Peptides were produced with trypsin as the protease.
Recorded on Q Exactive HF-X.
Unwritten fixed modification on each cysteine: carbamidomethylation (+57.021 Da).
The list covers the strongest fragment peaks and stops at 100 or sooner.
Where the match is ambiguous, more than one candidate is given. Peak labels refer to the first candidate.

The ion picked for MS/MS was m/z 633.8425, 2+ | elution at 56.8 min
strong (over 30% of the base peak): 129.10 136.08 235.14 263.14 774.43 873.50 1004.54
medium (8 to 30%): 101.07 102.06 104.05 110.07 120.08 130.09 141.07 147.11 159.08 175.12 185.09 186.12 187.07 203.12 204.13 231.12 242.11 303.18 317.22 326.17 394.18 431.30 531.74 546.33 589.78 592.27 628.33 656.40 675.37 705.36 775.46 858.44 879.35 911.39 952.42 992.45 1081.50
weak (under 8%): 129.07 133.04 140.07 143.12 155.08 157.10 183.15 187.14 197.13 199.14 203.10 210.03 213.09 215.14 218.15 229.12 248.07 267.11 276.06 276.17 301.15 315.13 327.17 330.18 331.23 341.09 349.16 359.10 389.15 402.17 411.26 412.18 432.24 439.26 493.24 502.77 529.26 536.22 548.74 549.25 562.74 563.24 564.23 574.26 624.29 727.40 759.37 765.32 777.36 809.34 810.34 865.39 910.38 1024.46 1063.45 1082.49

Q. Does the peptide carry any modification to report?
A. No modifications to list.

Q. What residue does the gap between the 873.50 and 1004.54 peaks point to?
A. Observed 131.04, residue mass 131.04, matched to methionine (M).

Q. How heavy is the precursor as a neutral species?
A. 1265.670 Da [(m/z − 1.00728) × 2].

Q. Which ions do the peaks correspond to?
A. y1 (147.11) | y4 (431.30) | y6 (675.37) | y7 (774.43) | y8 (873.50) | y9 (1004.54) | y9²⁺ (502.77) | b2 (263.14) | b3 (394.18) | b4 (493.24) | y1-H2O (129.10) | y1-NH3 (130.09) | a2 (235.14) | int(GK) (186.12) | int(VV) (199.14) | int(VM-CO) (203.12) | int(VE) (229.12) | int(VM) (231.12) | int(DGK) (301.15) | int(VMV) (330.18) | immonium E (102.06) | immonium M (104.05) | immonium Y (136.08)

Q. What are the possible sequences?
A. YVMVVEDGKVK [99%]

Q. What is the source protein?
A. Peroxiredoxin-5 (DPMN_086553, A0A9D4KR41, Dreissena polymorpha), residues 157 to 167.

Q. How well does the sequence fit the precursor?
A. Calculated m/z: 633.8418; error: +1.2 ppm.

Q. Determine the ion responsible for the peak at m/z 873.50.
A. m/z 873.50 is identified as y8, representing the last 8 residues (VVEDGKVK), charge 1+.

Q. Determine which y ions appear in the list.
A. y1, y4, y6, y7, y8 and y9.